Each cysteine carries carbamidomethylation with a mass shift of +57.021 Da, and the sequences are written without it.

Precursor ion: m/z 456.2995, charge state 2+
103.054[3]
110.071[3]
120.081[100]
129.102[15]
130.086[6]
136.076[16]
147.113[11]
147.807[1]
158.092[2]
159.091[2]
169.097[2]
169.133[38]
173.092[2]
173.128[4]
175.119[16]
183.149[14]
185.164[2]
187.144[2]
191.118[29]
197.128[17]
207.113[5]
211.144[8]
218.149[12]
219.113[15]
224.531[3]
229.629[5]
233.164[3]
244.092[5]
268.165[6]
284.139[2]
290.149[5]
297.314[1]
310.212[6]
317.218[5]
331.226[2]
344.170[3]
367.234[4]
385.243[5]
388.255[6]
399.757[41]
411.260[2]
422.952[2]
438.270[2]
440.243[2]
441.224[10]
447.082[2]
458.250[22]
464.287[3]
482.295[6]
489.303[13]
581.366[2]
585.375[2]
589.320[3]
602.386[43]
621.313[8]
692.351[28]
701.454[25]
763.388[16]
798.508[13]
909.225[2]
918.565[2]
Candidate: LPVLTAVAK, very strong, 99%
PTMs: none | Chemical formula: C43H78N10O11 | Theoretical neutral mass: 910.5852 Da | Share of listed intensity explained: 37% | Neutral mass: 910.584 Da | Order not fixed by the main ion series: none
Explained peaks:
103.054[3] = ?
110.071[3] = ?
120.081[100] = ?
129.102[15] = y1-18
130.086[6] = y1-17
136.076[16] = ?
147.113[11] = y1
147.807[1] = ?
158.092[2] = ?
159.091[2] = ?
169.097[2] = ?
169.133[38] = ?
173.092[2] = ?
173.128[4] = ?
175.119[16] = ?
183.149[14] = a2
185.164[2] = ?
187.144[2] = ?
191.118[29] = ?
197.128[17] = ?
207.113[5] = ?
211.144[8] = b2
218.149[12] = y2
219.113[15] = ?
224.531[3] = ?
229.629[5] = ?
233.164[3] = ?
244.092[5] = ?
268.165[6] = ?
284.139[2] = ?
290.149[5] = ?
297.314[1] = ?
310.212[6] = b3
317.218[5] = y3
331.226[2] = ?
344.170[3] = ?
367.234[4] = ?
385.243[5] = internal-VLTA
388.255[6] = y4
399.757[41] = y8(2+)
411.260[2] = internal-PVLT
422.952[2] = ?
438.270[2] = ?
440.243[2] = ?
441.224[10] = ?
447.082[2] = ?
458.250[22] = ?
464.287[3] = ?
482.295[6] = internal-PVLTA
489.303[13] = y5
581.366[2] = internal-PVLTAV
585.375[2] = ?
589.320[3] = ?
602.386[43] = y6
621.313[8] = ?
692.351[28] = ?
701.454[25] = y7
763.388[16] = ?
798.508[13] = y8
909.225[2] = ?
918.565[2] = ?
Probable second peptide in the scan: FAAYPWR/2 at m/z 455.73, with y1 175.119, b2 219.113, b3 290.149, y3 458.250, y4 621.313, y5 692.351, y6 763.388

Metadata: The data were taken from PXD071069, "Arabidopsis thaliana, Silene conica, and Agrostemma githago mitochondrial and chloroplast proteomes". The study asks how loss of mitochondrial tRNA and ribosomal protein genes has reshaped the mitochondrial translation machinery, by comparing proteomes of purified mitochondria, purified chloroplasts and total leaf tissue across flowering plants with different mitochondrial gene content. Two biological replicates were taken per species and sample type. This subset holds the Arabidopsis thaliana purified chloroplast replicates. Experimental condition: organism: Arabidopsis thaliana; strain: Col-0; material: purified chloroplasts from rosette leaves; time: about 9 weeks after sowing; medium: potting mix, short day (10 h light); extract: PreOmics iST lysis, S-trap tryptic digest. Protease for the digest: trypsin. The peptide ions were fragmented by HCD; the mass spectrometer was Q Exactive HF.